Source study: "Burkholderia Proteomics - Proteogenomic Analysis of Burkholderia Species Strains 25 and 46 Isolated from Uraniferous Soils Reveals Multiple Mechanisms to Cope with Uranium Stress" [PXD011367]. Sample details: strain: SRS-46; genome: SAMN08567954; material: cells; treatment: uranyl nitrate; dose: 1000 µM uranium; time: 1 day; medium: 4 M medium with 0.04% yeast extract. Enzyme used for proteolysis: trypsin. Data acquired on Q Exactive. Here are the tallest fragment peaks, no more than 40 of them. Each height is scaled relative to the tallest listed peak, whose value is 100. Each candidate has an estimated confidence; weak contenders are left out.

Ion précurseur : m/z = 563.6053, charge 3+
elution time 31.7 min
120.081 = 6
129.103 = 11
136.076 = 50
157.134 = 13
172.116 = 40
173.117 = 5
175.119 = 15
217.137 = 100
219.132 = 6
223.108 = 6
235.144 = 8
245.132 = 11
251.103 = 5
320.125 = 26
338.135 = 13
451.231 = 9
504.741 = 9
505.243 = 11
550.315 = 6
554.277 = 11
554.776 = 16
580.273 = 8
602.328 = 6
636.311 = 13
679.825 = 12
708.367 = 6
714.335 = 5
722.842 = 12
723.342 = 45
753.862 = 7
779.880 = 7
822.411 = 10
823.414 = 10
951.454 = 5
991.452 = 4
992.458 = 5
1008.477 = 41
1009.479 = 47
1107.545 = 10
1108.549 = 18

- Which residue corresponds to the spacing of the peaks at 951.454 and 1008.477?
  Measured gap 57.023 versus residue mass 57.021: a match to glycine (G).

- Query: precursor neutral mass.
  1687.794 Da; that is (m/z − 1.00728) times 3.

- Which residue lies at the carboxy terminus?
  Arginine [R].

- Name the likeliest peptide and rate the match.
  MISSYVGENKEFER (very high, 99%)

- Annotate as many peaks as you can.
  120.081 (imm F); 136.076 (imm Y); 175.119 (y1); 217.137 (a2); 223.108 (int. SY-CO); 245.132 (b2); 251.103 (int. SY); 320.125 (int. SSY-H2O); 338.135 (int. SSY); 451.231 (y3); 504.741 (y8²⁺); 505.243 (y8²⁺ 13C); 554.277 (y9²⁺); 580.273 (y4); 708.367 (y5); 722.842 (y12²⁺); 822.411 (y6); 823.414 (y6 13C); 951.454 (y7); 991.452 (y8-NH3); 992.458 (y8-NH3 13C); 1008.477 (y8); 1009.479 (y8 13C); 1107.545 (y9)

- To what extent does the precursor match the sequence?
  Expected m/z 563.6031; deviation +3.8 ppm.

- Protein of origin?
  3-oxoacid CoA-transferase, A subunit (DM43_3345, A0AA89CEQ4, Burkholderia cepacia), residues 74 to 87; the same sequence is also encoded elsewhere (other genes: 14).

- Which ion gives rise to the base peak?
  The ion a2 gives the peak at m/z 217.137; it corresponds to the first 2 residues (MI), charge 1+, minus CO.